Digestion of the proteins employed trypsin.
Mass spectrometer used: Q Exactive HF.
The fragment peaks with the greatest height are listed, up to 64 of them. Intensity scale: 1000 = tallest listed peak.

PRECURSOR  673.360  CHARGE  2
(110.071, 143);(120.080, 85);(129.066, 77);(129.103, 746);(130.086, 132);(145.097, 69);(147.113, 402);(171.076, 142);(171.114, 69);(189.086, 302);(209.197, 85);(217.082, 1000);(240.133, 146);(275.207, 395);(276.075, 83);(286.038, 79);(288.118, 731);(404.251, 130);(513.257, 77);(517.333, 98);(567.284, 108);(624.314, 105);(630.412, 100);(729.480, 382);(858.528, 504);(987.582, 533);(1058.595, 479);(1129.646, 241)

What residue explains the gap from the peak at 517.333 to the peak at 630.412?
The interval measures 113.079 and matches leucine or isoleucine (L/I), residue mass 113.084.

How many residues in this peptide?
Its length is 12 residues.

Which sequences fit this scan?
TDAAEEVLLEKK
Match confidence: firm

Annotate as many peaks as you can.
m/z 147.113: y1
m/z 275.207: y2
m/z 404.251: y3
m/z 517.333: y4
m/z 630.412: y5
m/z 729.480: y6
m/z 858.528: y7
m/z 987.582: y8
m/z 1058.595: y9
m/z 1129.646: y10
m/z 217.082: b2
m/z 288.118: b3
m/z 129.103: y1-H2O
m/z 130.086: y1-NH3
m/z 189.086: a2

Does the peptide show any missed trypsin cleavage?
The missed-cleavage count is 1, with no cut after K11.

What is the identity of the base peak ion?
m/z 217.082 is assigned as b2, that is, the first 2 residues (TD), charge 1+.

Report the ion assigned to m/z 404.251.
You are looking at y3 at m/z 404.251, which corresponds to the last 3 residues (EKK), charge 1+.

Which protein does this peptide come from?
3-hydroxyisobutyryl-CoA hydrolase, mitochondrial (HIBCH, Q6NVY1), residues 32 to 43.